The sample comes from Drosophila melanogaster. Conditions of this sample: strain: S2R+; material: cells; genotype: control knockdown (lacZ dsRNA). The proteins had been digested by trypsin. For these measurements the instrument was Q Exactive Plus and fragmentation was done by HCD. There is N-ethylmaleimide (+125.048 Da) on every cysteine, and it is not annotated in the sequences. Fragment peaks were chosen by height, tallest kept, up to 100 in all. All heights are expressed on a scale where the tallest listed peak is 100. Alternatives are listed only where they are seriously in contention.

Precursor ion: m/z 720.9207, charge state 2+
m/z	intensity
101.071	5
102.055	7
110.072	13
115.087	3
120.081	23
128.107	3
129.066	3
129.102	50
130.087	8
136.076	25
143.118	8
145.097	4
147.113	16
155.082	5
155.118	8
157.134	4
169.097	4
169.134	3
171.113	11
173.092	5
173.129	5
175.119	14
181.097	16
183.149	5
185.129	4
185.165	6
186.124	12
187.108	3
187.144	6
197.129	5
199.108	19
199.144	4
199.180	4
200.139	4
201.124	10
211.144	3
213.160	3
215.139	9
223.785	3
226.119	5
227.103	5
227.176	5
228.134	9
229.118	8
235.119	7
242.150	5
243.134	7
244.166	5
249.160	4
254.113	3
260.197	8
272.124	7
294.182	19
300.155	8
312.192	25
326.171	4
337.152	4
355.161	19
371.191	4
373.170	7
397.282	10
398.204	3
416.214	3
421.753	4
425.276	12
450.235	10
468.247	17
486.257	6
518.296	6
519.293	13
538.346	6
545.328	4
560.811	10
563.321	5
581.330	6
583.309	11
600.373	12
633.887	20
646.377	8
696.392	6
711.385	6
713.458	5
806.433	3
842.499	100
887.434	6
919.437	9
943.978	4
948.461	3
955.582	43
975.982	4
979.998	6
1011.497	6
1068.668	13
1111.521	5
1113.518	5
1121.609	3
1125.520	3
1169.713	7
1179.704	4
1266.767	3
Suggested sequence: SSPTILPVTGLDIK
Certainty: 0.99
Alternative assignments: nothing close
Elemental formula: C65H113N15O21 | Theoretical neutral mass: 1439.8235 Da | Explained intensity: 46% | Precursor neutral mass: 1439.827 Da
Annotation:
129.102	y1-H2O
130.087	y1-NH3
147.113	y1
254.113	b3-H2O
260.197	y2
272.124	b3
294.182	int. PTI-H2O
312.192	int. PTI
355.161	b4-H2O
373.170	b4
421.753	y8^2
425.276	int. PTIL
468.247	b5-H2O
486.257	b5
545.328	y5
581.330	b6-H2O
583.309	int. PVTGLD
633.887	y12^2
646.377	y6
696.392	b7
842.499	y8
955.582	y9
1068.668	y10
1169.713	y11
1266.767	y12